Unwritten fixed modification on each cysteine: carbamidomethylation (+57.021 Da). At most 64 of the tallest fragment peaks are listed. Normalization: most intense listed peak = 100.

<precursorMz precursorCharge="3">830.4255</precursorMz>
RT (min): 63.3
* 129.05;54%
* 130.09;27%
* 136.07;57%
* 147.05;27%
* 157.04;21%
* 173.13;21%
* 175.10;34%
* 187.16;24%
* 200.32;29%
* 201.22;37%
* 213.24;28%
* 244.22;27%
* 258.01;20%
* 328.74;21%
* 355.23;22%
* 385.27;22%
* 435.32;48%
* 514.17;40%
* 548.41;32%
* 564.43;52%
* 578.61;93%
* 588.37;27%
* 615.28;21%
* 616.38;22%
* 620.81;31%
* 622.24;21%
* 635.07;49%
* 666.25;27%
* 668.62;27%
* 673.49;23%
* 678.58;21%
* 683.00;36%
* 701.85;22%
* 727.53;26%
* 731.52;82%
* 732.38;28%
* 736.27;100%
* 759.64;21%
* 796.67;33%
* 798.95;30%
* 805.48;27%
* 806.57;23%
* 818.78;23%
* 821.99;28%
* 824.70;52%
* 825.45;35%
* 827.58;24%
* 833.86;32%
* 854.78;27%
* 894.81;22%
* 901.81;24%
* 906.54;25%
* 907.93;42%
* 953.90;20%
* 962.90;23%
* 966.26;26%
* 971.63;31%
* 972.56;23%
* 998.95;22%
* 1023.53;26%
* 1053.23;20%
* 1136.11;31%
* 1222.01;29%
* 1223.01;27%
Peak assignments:
m/z 147.05: y(1) +K
m/z 435.32: y(5)
m/z 548.41: y(6) +L
m/z 805.48: y(8) +EQ
m/z 906.54: y(9) +T
m/z 796.67: y(15) 2+
m/z 328.74: b(5) 2+
m/z 385.27: b(6) 2+ +L
m/z 514.17: b(8) 2+ +QE
m/z 578.61: b(9) 2+ +E
m/z 635.07: b(10) 2+ +I
m/z 678.58: b(11) 2+ +S
m/z 736.27: b(12) 2+ +D
m/z 907.93: b(15) 2+ +LTE
m/z 971.63: b(16) 2+ +Q
m/z 187.16: y(2)-NH3
m/z 129.05: a(1) or y(1)-H2O
m/z 824.70: p-H2O 3+
Rank 1: RENK(me)NLQEEISDLTEQLGSSGK
ID confidence: 70%
Also possible: RE(me)NKNLQEEISDLTEQLGSSGK - 10%
The site of the modification is ambiguous.
Precursor neutral mass: 2488.255 Da

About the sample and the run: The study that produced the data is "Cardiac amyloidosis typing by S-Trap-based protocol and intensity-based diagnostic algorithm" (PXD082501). The sample was prepared from Homo sapiens. Recorded for this sample: material: endomyocardial biopsy, amyloid-rich microdissected area; clinical group: cardiac amyloidosis; extract: S-Trap tryptic digest. Enzyme used for proteolysis: trypsin. How were the spectra acquired? On Orbitrap Fusion, using HCD. Low-resolution MS/MS; allow 0.5 m/z on fragment masses.